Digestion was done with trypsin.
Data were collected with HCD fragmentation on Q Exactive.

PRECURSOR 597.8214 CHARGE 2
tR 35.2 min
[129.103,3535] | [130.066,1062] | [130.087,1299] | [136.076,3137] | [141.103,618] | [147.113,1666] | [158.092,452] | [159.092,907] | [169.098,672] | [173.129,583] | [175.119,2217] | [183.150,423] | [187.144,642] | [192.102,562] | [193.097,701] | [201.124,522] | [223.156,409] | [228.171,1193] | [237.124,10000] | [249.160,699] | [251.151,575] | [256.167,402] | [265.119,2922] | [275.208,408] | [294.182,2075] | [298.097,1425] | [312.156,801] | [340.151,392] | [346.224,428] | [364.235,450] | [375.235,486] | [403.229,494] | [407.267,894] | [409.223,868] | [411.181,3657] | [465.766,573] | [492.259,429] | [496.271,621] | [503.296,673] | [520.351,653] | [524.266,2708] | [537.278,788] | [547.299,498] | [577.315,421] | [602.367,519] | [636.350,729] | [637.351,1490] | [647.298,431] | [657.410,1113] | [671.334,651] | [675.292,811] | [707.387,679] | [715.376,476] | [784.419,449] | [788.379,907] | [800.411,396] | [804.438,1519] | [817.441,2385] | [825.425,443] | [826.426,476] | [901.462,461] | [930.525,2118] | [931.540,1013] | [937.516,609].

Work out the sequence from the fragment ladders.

Taking the precursor at m/z 597.8214 with its charge of 2+, we get a neutral mass of 1193.628 Da.

The y series is read from the C-terminus and starts from water plus a proton (19.018):
y1 147.113: +128.095 = K
y2 294.182: +147.069 = F
y3 407.267: +113.085 = L/I
y4 520.351: +113.084 = L/I
y5 657.410: +137.059 = H
y6 817.441: +160.031 = C(+57.02)
y7 930.525: +113.084 = L/I
Delta mass, final y ion to intact peptide (MH+): 264.11 = a gap that fits T + Y (order open)

b ions: N-terminus first, starting mass one proton (1.007):
b2 265.119: +264.112 = a gap that fits T + Y (order open)
b ion 675.292: +410.173 = a stretch of undetermined residues
b ion 788.379: +113.087 = L/I
b ion 901.462: +113.083 = L/I
Last b ion to MH+ minus water: 275.16 = a gap that fits F + K (order open)

Combined: [gap 264.112]LC[Carbamidomethyl]HLLFK. These steps give only the mass of each gap. Leu and Ile weigh the same, so both are written L.

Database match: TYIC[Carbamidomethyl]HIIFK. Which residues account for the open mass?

264.112: TY, 264.111 by calculation
Calculated mass 1193.627 Da; observed 1193.628 Da.

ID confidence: 99%
Peak labels: 147.113 = y(1) +K, 294.182 = y(2) +F, 407.267 = y(3) +I, 520.351 = y(4) +I, 657.410 = y(5) +H, 817.441 = y(6) +C[Carbamidomethyl], 409.223 = y(6) 2+, 930.525 = y(7) +I, 465.766 = y(7) 2+, 547.299 = y(8) 2+ +Y, 265.119 = b(2) +TY, 675.292 = b(5) +IC[Carbamidomethyl]H, 788.379 = b(6) +I, 901.462 = b(7) +I, 129.103 = y(1)-H2O, 130.087 = y(1)-NH3, 800.411 = y(6)-NH3, 237.124 = a(2), 647.298 = a(5), 223.156 = int HI-CO, 251.151 = int HI, 298.097 = int C[Carbamidomethyl]H, 364.235 = int HII, 411.181 = int IC[Carbamidomethyl]H, 524.266 = int IC[Carbamidomethyl]HI, 136.076 = imm Y